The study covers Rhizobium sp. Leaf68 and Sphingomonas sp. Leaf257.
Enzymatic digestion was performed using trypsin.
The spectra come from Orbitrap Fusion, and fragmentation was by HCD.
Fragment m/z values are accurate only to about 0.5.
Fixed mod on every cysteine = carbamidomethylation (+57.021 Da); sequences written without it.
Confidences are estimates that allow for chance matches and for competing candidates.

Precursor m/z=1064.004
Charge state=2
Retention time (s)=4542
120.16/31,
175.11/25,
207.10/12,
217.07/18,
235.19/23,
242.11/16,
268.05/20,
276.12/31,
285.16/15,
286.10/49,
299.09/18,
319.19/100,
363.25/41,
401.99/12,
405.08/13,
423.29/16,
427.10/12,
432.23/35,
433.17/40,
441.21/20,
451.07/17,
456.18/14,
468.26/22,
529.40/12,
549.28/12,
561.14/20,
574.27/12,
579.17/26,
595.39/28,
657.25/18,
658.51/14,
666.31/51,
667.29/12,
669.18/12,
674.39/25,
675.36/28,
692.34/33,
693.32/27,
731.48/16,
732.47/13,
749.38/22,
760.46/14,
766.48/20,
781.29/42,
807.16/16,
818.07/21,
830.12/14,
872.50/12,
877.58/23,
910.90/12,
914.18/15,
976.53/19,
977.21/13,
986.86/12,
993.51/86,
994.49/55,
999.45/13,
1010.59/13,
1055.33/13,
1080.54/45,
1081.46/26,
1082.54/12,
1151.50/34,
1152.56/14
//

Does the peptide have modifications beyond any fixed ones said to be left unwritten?
No, none to report.

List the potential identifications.
DTSFQLGQVASPDDAYLGSR
Confidence in the match: 99%

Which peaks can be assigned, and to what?
120.16 = immonium F, 175.11 = y_1, 217.07 = b_2, 276.12 = a_3, 286.10 = b_3-H2O, 319.19 = y_3, 423.29 = a_4, 432.23 = y_4, 433.17 = b_4-H2O, 451.07 = b_4, 579.17 = b_5, 595.39 = y_5, 666.31 = y_6, 667.29 = y_6 M+1, 674.39 = b_6-H2O, 675.36 = b_6-NH3, 692.34 = b_6, 749.38 = b_7, 781.29 = y_7, 976.53 = b_9, 993.51 = y_9, 994.49 = y_9 M+1, 1080.54 = y_10, 1081.46 = y_10 M+1, 1151.50 = y_11, 1152.56 = y_11 M+1

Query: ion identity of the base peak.
The signal at m/z 319.19 is annotated y_3: the last 3 residues (GSR), charge 1+.

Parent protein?
Cystathionine beta-lyase (SB4_15160, A0A147IMP9, Sphingomonas sanguinis), residues 238 to 257 (not unique: other genes encoding it, 3).

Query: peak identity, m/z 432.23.
m/z 432.23 is y_4: the last 4 residues (LGSR), charge 1+.